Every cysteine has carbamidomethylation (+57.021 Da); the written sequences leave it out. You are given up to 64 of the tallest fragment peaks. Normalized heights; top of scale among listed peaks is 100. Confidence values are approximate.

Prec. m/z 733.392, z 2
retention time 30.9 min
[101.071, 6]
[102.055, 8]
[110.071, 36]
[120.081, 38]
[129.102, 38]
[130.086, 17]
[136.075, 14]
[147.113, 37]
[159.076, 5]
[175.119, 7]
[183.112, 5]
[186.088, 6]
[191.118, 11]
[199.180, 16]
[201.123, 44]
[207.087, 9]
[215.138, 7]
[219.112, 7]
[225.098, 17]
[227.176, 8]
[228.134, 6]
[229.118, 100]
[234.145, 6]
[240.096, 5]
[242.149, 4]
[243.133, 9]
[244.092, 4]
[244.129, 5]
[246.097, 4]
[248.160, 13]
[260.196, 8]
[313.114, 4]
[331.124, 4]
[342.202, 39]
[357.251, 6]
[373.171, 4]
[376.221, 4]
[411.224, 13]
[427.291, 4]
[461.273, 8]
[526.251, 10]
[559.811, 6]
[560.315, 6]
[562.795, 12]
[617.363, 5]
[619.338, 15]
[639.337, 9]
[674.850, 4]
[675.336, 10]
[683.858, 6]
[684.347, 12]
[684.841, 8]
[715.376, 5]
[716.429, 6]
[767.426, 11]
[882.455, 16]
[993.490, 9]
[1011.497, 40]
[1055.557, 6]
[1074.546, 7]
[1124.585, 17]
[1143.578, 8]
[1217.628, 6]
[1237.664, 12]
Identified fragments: b2 229.118; a2 201.123; y8 1011.497; b3 342.202; y1-H2O 129.102; y1 147.113; y1-NH3 130.086; y9 1124.585; y7 882.455; internal-LI-CO 199.180; y10++ 619.338; Imm-Y 136.075; y3 411.224; y2 248.160; y10 1237.664; y9++ 562.795; y6 767.426; y4 526.251; internal-EL 243.133; y5 639.337; y8-H2O 993.490; internal-LI 227.176; Imm-E 102.055; internal-EL-CO 215.138; y11++ 683.858; b9 1055.557; internal-DK 244.129; internal-EDK 373.171; y11-H2O++ 674.850
Rank 1: VELIEDKIDYTK
How sure: 0.99
Modifications: none | Formula: C66H108N14O23 | Theoretical neutral mass: 1464.7712 Da | Cleavages seen: 11 of 11 | Source protein: Sterile alpha motif domain-containing protein 9 (SAMD9, Q5K651) | Protein's organism: Homo sapiens | Observed mass: 1464.769 Da

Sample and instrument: Sample from Homo sapiens. Experimental condition: run type: fraction series; strain: HCCLM3; material: cells; health: hepatocellular carcinoma; method: Q Exactive, data-dependent LC-MS/MS. Which fragmentation method? HCD.